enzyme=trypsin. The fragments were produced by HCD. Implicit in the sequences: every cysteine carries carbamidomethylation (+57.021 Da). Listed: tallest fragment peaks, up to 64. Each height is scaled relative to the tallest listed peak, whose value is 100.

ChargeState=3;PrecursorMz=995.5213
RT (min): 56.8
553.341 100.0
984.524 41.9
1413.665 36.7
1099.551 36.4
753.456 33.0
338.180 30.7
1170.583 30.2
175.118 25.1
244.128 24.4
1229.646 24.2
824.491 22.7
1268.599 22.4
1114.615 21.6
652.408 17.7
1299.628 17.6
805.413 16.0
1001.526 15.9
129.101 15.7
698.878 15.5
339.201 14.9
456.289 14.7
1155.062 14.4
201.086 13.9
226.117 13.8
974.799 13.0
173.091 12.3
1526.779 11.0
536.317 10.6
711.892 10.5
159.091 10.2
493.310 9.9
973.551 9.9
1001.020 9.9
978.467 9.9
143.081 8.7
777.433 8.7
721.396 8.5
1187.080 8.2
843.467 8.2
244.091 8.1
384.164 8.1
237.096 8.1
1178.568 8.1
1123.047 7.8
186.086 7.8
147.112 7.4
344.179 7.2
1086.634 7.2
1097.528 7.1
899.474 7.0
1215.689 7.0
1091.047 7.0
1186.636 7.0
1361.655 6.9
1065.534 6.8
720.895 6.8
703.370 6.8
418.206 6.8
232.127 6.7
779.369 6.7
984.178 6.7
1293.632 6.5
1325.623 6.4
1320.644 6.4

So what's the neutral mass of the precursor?
2983.542 Da, found by subtracting 1.00728 from the m/z and multiplying the difference by 3.

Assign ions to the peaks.
175.118 is y1; 456.289 is y4; 553.341 is y5; 652.408 is y6; 753.456 is y7; 824.491 is y8; 984.524 is y9; 1099.551 is y10; 1170.583 is y11; 1299.628 is y12; 1413.665 is y13; 143.081 is b1; 244.128 is b2; 805.413 is b6; 1001.526 is b8; 1114.615 is b9; 1229.646 is b10; 843.467 is b14++; 1001.020 is b17++; 536.317 is y5-NH3; 226.117 is b2-H2O; 339.201 is b3-H2O; 720.895 is b12-H2O++; 777.433 is b13-H2O++; 899.474 is b15-NH3++; 173.091 is internal AT; 201.086 is internal EA; 244.091 is internal NE; 344.179 is internal TLE; 721.396 is b12-H2O++ iso1

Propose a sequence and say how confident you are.
(+43.01)-VTLEYRPVIDKTLNEADCATVPPAIR (confident)

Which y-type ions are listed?
y1, y4, y5, y6, y7, y8, y9, y10, y11, y12 and y13.

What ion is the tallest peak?
For m/z 553.341, the assignment is y5: the last 5 residues (PPAIR), charge 1+.

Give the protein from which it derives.
Succinate dehydrogenase [ubiquinone] flavoprotein subunit, mitochondrial (SDHA, P31040), residues 637 to 662.

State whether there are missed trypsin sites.
1, on the C-terminal side of K11.